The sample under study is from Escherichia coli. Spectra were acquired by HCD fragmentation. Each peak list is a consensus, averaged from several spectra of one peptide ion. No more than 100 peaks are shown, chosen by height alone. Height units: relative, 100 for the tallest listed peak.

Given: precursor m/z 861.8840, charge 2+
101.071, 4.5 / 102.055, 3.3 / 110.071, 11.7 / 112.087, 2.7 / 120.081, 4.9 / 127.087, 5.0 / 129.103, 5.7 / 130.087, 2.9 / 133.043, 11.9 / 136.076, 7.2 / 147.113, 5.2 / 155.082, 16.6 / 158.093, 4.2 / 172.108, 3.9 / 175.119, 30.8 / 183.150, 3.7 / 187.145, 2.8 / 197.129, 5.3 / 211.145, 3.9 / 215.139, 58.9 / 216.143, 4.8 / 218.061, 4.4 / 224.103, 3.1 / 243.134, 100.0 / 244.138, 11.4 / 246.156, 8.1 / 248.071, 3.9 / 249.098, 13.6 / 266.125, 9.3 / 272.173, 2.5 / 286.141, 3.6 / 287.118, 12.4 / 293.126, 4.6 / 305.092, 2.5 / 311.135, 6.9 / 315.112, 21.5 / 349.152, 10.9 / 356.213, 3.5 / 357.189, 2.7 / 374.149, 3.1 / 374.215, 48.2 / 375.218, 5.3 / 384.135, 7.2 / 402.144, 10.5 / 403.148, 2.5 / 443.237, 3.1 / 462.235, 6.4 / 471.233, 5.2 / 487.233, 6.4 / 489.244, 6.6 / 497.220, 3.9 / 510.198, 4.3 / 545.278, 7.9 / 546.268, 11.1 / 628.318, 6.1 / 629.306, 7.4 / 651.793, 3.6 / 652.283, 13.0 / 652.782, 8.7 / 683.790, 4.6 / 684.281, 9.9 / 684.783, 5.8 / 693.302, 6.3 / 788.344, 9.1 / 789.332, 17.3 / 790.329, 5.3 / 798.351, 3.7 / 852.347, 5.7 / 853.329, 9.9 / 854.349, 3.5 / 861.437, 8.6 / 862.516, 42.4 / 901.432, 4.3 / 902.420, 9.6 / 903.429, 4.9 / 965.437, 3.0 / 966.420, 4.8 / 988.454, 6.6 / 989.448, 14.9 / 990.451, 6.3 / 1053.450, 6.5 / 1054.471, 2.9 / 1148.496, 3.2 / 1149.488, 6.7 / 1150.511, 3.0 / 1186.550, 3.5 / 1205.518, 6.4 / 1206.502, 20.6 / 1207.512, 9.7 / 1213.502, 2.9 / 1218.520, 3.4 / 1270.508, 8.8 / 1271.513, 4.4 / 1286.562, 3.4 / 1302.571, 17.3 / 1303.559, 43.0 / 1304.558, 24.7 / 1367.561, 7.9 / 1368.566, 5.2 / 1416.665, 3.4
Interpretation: IEIPGC(cam)SLC(cam)M(ox)GN(deam)QAR (confidence 99%)
Modifications: carbamidomethylation on C6, carbamidomethylation on C9, oxidation on M10 and deamidation on N12
Theoretical neutral mass: 1721.7535 Da
Cleavages seen: 13 of 14
Protein match: Aconitate hydratase B (acnB, P36683)
Protein positions: 764-778
Taxon: Escherichia coli
Residues the ladder does not order: I1-E2
Ion assignments:
y1: 175.119
y2: 246.156
y3: 374.215
y4: 489.244
y5: 546.268
y6: 693.302
y7: 853.329
y8: 966.420
y9: 1053.450
y10: 1213.502
y11: 1270.508
y12: 1367.561
y12++: 684.281
b2: 243.134
b3: 356.213
y1-NH3: 158.093
y3-NH3: 357.189
y4-H2O: 471.233
y6-CH4SO: 629.306
y7-CH4SO: 789.332
y8-CH4SO: 902.420
y9-CH4SO: 989.448
y10-CH4SO: 1149.488
y11-CH4SO: 1206.502
y12-CH4SO: 1303.559
y12-CH4SO++: 652.283
a2: 215.139
GC(cam)S internal: 305.092
PGC(cam) internal: 315.112
PGC(cam)S internal: 402.144
imm Q: 101.071
imm E: 102.055
imm R-NH3: 112.087
imm C(cam): 133.043
a2 M+1: 216.143
b2 M+1: 244.138
y3 M+1: 375.218
PGC(cam)S internal M+1: 403.148
y12-CH4SO++ M+1: 652.782
y12++ M+1: 684.783
y7-CH4SO M+1: 790.329
y8-CH4SO M+1: 903.429
y9-CH4SO M+1: 990.451
y9 M+1: 1054.471
y11-CH4SO M+1: 1207.512
y11 M+1: 1271.513
y12-CH4SO M+1: 1304.558
y12 M+1: 1368.566